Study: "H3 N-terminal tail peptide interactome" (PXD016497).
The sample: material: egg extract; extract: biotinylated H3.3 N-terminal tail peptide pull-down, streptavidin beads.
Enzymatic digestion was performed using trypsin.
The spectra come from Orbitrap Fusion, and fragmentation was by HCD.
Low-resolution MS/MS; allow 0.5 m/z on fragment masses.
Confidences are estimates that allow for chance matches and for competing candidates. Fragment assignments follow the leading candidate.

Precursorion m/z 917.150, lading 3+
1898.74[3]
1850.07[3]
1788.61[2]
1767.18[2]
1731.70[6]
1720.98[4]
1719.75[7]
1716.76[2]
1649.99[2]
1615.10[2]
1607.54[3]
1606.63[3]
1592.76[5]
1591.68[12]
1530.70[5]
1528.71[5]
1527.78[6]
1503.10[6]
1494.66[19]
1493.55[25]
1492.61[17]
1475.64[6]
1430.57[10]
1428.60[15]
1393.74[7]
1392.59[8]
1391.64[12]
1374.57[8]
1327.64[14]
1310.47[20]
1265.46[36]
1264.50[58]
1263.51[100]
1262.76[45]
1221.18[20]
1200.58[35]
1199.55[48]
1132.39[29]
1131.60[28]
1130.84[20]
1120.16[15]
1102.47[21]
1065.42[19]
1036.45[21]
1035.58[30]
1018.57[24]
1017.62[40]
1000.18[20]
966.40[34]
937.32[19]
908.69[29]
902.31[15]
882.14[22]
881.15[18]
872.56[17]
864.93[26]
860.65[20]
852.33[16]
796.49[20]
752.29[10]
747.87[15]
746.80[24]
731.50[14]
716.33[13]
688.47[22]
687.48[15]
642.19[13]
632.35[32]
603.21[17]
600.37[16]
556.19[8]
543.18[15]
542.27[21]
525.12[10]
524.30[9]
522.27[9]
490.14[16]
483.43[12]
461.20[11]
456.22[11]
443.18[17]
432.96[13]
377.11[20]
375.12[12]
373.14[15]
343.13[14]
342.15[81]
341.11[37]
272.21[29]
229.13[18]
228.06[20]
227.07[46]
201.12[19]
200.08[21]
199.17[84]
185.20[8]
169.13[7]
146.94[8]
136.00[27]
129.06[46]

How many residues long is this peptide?
Residues: 25.

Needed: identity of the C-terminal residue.
R, that is, arginine.

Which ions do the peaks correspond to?
1263.51 y11+
199.17 a2+
342.15 b3+
1264.50 y11+ M+1
227.07 b2+
1017.62 y18++
966.40 y8+
632.35 y11++
272.21 y2+
746.80 y13++
1102.47 y20++
1130.84 y21++
860.65 y15++
796.49 y14++
1065.42 y9+
603.21 b6+
1492.61 y13+
373.14 y3+
687.48 y12-H2O++
716.33 b7+
1591.68 y14+
1391.64 y12+
461.20 a4+
1392.59 y12+ M+1
1374.57 y12-NH3+
1719.75 y15+
1475.64 y13-NH3+
1592.76 y14+ M+1

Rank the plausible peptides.
LLDFGGLSNLQVTQPTVGM[Oxidation]NFKTPR
Est. probability: 99%
Runners-up: nothing close

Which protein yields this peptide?
Small ribosomal subunit protein eS17 (XELAEV_18020741mg, A0A974HR99), residues 143 to 167; it is shared, with other genes numbering 1.

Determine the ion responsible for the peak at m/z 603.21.
Peak m/z 603.21 -> b6+: the first 6 residues (LLDFGG), charge 1+.

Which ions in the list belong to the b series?
b2, b3, b6 and b7.

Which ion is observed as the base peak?
The peak at m/z 1263.51 belongs to y11+, i.e. the last 11 residues (PTVGMNFKTPR), charge 1+.